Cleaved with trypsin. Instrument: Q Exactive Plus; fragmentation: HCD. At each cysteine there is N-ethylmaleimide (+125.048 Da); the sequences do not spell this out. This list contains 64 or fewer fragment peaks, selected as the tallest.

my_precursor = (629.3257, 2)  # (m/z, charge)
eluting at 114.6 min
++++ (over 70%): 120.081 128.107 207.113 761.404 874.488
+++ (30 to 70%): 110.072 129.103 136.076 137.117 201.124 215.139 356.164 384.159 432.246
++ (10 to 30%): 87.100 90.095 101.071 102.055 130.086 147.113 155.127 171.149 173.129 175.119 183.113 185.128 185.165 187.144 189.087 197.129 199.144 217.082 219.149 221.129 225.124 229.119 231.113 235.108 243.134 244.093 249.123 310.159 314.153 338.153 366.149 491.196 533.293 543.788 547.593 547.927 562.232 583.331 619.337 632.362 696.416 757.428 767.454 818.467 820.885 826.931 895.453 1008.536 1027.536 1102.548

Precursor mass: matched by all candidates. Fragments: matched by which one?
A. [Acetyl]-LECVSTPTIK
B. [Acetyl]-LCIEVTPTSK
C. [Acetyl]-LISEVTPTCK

B
Per candidate, the matched b and y ions number 2 for A, 8 for B and 2 for C.

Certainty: strong, 85%
Explained peaks: {"102.055": "imm. E", "128.107": "a1", "129.103": "y1-H2O", "130.086": "y1-NH3", "147.113": "y1", "356.164": "a2", "366.149": "b2-H2O", "384.159": "b2", "432.246": "y4", "533.293": "y5", "632.362": "y6", "761.404": "y7", "874.488": "y8", "1102.548": "y9"}